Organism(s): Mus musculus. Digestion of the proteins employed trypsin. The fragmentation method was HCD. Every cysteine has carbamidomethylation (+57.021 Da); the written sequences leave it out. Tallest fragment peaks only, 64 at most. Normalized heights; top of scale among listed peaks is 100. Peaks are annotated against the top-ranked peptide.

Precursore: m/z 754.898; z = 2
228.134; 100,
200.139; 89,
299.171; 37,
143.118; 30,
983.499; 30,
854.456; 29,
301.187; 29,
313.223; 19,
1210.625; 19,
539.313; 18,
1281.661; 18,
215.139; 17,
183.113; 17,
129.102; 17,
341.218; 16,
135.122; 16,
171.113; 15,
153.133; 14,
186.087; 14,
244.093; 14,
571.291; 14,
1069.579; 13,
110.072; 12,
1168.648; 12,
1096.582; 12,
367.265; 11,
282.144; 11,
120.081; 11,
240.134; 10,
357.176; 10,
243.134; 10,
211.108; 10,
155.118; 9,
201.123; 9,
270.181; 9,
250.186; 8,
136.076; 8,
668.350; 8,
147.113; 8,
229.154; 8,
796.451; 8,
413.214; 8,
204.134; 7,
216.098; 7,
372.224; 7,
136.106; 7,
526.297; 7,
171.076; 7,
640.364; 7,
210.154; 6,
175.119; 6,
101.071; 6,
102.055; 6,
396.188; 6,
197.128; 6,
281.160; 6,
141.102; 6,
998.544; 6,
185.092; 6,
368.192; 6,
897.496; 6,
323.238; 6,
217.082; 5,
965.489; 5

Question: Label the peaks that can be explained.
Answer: y1 (153.133), y3 (367.265), y5 (539.313), y6 (668.350), y8 (854.456), y9 (983.499), y10 (1096.582), y11 (1210.625), y12 (1281.661), b2 (228.134), b3 (299.171), b4 (413.214), b5 (526.297), y1-H2O (135.122), y1-NH3 (136.106), y9-H2O (965.489), b2-NH3 (211.108), b3-H2O (281.160), b3-NH3 (282.144), b4-NH3 (396.188), a2 (200.139), AN internal (186.087), TI-H2O internal (197.128), TI internal (215.139), SE internal (217.082), LE internal (243.134), NLE internal (357.176), immonium E (102.055)

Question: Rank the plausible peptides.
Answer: NLANLEVSEGDTIK(+6.02) 99%

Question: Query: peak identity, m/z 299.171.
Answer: The signal at m/z 299.171 is annotated b3: the first 3 residues (NLA), charge 1+.

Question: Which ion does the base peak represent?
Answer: Ion: b2. m/z: 228.134. Corresponds to the first 2 residues (NL), charge 1+.

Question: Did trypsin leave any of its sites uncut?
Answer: Zero missed sites.

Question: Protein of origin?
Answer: Titin (Ttn, A2ASS6), residues 14257 to 14270.